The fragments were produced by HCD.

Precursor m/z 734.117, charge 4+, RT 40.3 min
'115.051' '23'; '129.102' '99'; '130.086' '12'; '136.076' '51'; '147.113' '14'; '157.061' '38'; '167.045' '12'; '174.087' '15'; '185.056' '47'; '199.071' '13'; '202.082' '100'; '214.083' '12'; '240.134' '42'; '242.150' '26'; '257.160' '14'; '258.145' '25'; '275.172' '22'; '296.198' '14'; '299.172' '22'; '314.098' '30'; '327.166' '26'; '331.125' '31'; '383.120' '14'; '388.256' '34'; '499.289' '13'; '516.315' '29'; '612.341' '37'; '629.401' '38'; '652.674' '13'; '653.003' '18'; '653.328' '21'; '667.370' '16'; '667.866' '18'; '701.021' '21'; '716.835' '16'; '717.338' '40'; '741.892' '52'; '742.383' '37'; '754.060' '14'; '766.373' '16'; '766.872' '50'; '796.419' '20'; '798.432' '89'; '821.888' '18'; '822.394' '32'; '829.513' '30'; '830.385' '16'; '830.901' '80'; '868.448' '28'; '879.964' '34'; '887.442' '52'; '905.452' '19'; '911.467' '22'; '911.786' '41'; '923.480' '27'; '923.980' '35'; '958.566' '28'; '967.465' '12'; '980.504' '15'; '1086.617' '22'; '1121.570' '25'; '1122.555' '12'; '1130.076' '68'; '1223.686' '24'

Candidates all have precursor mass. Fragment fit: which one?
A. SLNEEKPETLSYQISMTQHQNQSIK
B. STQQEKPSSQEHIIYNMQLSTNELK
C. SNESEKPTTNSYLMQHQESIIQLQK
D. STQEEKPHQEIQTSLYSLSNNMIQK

Choice C, SNESEKPTTNSYLMQHQESIIQLQK. Counting the matched b and y ions gives 2 for A, 1 for B, 21 for C and 3 for D.

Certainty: firm
Fragment matches: y1-H2O 129.10, y1-NH3 130.09, imm(Y) 136.08, y1 147.11, a2 174.09, b2-NH3 185.06, b2 202.08, internal IQ 242.15, y2-H2O 257.16, y2-NH3 258.15, y2 275.17, b3-NH3 314.10, b3 331.13, y3 388.26, y4-NH3 499.29, y4 516.32, y10++ 612.34, y5 629.40, y11-H2O++ 667.37, y11-H2O++ iso1 667.87, b13-H2O++ 717.34, y12++ 741.89, y20+++ 796.42, y13++ 798.43, y7 829.51, y22+++ 868.45, y14++ 879.96, y23+++ 911.47, y15++ 923.48, y15++ iso1 923.98, y8 958.57, y16++ 980.50, y9 1086.62, y19-NH3++ 1121.57, y19++ 1130.08, y10 1223.69